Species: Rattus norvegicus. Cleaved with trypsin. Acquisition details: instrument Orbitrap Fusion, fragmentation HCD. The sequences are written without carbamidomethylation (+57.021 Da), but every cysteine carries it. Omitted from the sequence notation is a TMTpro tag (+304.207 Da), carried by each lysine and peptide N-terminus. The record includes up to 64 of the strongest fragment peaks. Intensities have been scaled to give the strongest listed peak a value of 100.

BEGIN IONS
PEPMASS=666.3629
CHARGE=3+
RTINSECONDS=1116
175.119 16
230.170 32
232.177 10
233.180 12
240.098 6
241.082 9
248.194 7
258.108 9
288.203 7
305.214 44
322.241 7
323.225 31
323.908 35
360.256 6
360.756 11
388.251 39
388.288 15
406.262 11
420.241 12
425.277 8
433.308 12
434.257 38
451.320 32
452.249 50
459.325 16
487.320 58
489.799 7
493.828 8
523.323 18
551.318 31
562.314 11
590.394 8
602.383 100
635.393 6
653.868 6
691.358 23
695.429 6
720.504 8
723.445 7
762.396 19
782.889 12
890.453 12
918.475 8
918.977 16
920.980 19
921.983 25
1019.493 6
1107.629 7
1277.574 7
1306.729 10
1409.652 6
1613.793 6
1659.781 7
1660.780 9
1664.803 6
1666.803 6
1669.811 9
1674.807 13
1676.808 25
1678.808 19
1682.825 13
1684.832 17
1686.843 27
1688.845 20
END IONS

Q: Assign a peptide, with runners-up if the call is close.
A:
  EQEAQEEELRK, very high

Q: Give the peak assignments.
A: 305.214 -> intact tag, 360.756 -> y(3)++, 406.262 -> a(1), 425.277 -> y(4)++, 433.308 -> y(1)-H2O, 434.257 -> b(1), 451.320 -> y(1), 489.799 -> y(5)++, 562.314 -> b(2), 590.394 -> y(2)-NH3, 653.868 -> y(8)++, 691.358 -> b(3), 720.504 -> y(3), 762.396 -> b(4), 890.453 -> b(5), 1019.493 -> b(6), 1107.629 -> y(6), 1277.574 -> b(8), 1306.729 -> y(8)

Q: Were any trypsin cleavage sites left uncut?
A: It contains 1, located after R10.

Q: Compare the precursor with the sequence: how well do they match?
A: Theory gives m/z 666.3647; the error is then -2.7 ppm.